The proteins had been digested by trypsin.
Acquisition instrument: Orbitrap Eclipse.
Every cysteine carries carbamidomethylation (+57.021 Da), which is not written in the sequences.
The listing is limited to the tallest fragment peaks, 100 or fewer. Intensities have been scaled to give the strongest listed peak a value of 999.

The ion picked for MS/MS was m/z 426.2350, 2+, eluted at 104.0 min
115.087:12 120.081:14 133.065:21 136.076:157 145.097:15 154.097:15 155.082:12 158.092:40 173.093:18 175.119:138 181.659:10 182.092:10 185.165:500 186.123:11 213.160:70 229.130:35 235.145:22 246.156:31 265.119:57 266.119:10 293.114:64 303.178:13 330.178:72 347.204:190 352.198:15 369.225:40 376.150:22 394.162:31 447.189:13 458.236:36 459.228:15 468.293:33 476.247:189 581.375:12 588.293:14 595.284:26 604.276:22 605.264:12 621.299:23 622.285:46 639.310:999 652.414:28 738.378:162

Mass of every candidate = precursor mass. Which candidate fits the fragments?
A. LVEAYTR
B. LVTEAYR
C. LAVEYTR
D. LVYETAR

Choice D, LVYETAR. Matches (b and y ions) = 4 for A, 4 for B, 2 for C and 7 for D.

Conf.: 99%
Fragment assignments: imm(Y) (136.08), internal TA-28 (145.10), internal TA-18 (155.08), y1-17 (158.09), internal TA (173.09), y1 (175.12), a2 (185.17), b2 (213.16), y2-17 (229.13), y2 (246.16), internal YE-28 (265.12), internal YE (293.11), y3-17 (330.18), y3 (347.20), internal YET-18 (376.15), internal YET (394.16), y4-18 (458.24), y4 (476.25), y5-18 (621.30), y5-17 (622.29), y5 (639.31), y6 (738.38)